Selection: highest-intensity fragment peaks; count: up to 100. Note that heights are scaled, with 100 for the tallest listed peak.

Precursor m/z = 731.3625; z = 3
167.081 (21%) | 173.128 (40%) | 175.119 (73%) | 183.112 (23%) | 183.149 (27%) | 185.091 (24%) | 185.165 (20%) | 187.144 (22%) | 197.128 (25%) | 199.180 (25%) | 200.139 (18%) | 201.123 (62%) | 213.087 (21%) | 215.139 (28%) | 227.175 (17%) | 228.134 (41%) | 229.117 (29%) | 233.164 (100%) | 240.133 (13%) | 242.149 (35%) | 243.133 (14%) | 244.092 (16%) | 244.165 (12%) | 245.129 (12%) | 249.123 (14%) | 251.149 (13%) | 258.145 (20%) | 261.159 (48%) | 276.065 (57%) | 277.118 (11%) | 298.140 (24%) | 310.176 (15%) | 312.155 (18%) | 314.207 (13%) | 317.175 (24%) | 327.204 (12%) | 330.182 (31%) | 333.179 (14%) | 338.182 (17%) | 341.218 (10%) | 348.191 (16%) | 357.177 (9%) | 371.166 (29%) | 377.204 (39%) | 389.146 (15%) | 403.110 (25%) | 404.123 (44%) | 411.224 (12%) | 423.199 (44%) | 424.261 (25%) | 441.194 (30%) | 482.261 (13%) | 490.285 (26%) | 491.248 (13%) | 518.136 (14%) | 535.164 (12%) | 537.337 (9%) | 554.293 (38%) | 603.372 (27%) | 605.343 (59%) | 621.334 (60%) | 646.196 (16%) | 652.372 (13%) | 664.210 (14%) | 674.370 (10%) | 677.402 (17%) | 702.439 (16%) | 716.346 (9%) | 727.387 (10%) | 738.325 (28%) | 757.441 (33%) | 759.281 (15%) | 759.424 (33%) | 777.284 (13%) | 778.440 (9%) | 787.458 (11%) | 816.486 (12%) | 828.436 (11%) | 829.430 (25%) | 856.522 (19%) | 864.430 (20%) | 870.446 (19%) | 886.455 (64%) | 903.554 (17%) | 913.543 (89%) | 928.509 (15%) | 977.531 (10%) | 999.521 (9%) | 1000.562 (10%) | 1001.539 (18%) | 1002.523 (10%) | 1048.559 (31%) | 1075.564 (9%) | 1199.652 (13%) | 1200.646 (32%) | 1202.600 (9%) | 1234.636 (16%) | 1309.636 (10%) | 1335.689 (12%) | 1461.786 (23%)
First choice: EMC(+57.02)DQIIQFNPNVLITEK, strong, 90%
Precursor mass error: +0.2 ppm | Matched intensity: 14% | Bond coverage: 8 of 17 | Taxon: Schistosoma mansoni | Precursor neutral mass: 2191.066 Da
Marked peaks: y2-H2O+ 258.145, y3+ 377.204, b3-H2O+ 403.110, y4+ 490.285, b4-H2O+ 518.136, y5+ 603.372, b5-H2O+ 646.196, b5+ 664.210, y6+ 702.439, b6-H2O+ 759.281, b6+ 777.284, y7+ 816.486, y8+ 913.543

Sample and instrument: The sample derives from Schistosoma mansoni. Sample details: material: male head; time: adult, 45 days after mouse infection; sex: male. Proteins were digested with trypsin.